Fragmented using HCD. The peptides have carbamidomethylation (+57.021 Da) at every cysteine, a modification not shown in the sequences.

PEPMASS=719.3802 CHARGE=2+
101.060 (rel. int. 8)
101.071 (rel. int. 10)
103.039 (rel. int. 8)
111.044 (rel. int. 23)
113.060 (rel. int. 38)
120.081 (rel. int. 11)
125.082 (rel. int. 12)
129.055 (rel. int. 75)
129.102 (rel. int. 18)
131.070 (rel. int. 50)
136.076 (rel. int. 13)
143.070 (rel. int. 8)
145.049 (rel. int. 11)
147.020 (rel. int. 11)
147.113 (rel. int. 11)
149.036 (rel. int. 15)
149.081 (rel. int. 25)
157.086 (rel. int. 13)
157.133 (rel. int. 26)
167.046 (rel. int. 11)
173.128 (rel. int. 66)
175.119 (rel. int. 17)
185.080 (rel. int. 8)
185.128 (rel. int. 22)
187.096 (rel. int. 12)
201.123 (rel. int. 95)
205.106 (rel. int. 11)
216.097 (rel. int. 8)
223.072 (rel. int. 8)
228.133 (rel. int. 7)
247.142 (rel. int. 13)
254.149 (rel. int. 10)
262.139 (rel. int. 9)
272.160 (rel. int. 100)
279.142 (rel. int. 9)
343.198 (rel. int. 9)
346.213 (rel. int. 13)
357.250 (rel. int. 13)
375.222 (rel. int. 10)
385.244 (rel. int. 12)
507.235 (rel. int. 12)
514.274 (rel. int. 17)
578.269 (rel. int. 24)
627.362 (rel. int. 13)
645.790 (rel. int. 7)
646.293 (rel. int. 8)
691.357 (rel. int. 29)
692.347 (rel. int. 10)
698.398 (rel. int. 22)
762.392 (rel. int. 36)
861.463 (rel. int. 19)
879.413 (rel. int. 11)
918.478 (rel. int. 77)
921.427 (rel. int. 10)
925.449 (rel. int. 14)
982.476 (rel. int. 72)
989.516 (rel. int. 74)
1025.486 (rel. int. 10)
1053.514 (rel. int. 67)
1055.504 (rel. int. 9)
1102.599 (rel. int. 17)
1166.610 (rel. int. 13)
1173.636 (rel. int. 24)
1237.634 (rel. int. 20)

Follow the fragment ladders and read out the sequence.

The neutral mass is 1436.746 Da for the 2+ precursor at m/z 719.3802.

y series, C-terminal end first, starting from the mass of water plus a proton (19.018):
y1 175.119: +156.101 = R
y? 507.235: +332.116 = a gap that this step does not resolve
y? 578.269: +71.034 = A
y? 691.357: +113.088 = L/I
y? 762.392: +71.035 = A
y? 925.449: +163.057 = Y
y? 982.476: +57.027 = G
y? 1053.514: +71.038 = A
y? 1237.634: +184.120 = a gap consistent with A + L/I
Beyond the last y ion, up to the whole peptide (MH+): 200.12 = a gap consistent with L/I + S, or T + V

Series: b; read from: N-terminus; start: a proton (1.007):
b2 201.123: +200.116 = a gap consistent with L/I + S, or T + V
b3 272.160: +71.037 = A
b4 385.244: +113.084 = L/I

So far the sequence reads [200.116]ALAGYALA[332.116]R, with masses in place of the unread parts. Leu and Ile weigh the same, so both are written L.

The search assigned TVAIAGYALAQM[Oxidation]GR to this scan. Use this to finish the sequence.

- TV: calculated 200.116, observed 200.116
- QM[Oxidation]G: calculated 332.115, observed 332.116
The whole peptide comes to 1436.745 Da, against 1436.746 measured.

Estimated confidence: 0.99
What each peak is: 272.160 b3 | 201.123 b2 | 918.478 y9-CH4SO | 989.516 y10-CH4SO | 982.476 y9 | 1053.514 y10 | 173.128 a2 | 762.392 y7 | 691.357 y6 | 157.133 int. AI-CO | 578.269 y5 | 1173.636 y12-CH4SO | 185.128 int. AI | 698.398 y7-CH4SO | 1237.634 y12 | 1102.599 y11-CH4SO | 175.119 y1 | 514.274 y5-CH4SO | 925.449 y8 | 357.250 a4 | 136.076 immonium Y | 507.235 y4 | 385.244 b4 | 101.071 immonium Q | 254.149 b3-H2O